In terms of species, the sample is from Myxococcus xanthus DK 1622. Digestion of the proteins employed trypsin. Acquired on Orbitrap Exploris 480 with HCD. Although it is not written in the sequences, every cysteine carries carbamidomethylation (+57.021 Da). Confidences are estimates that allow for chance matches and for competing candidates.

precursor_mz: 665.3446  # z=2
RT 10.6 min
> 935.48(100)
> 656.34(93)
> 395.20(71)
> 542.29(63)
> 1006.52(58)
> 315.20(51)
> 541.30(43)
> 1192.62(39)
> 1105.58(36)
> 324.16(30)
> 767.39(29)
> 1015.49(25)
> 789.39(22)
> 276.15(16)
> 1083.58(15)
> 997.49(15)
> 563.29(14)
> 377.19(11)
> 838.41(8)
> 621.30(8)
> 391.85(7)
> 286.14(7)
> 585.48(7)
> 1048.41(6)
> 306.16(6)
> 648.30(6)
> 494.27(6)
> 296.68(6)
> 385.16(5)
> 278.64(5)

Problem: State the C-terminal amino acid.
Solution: Lysine, K.

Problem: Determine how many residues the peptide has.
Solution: Length: 13 residues.

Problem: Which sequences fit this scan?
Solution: HSVAPAPEPEPAK
ID confidence: 99%
Could also be: none

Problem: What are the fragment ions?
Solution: 315.20 is y3; 541.30 is y5; 767.39 is y7; 935.48 is y9; 1006.52 is y10; 1105.58 is y11; 1192.62 is y12; 324.16 is b3; 395.20 is b4; 563.29 is b6; 789.39 is b8; 1015.49 is b10; 306.16 is b3-H2O; 377.19 is b4-H2O; 656.34 is precursor-H2O^2+

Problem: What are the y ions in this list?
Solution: y3, y5, y7, y9, y10, y11 and y12.

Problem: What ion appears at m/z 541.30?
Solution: m/z 541.30 is assigned as y5, that is, the last 5 residues (PEPAK), charge 1+.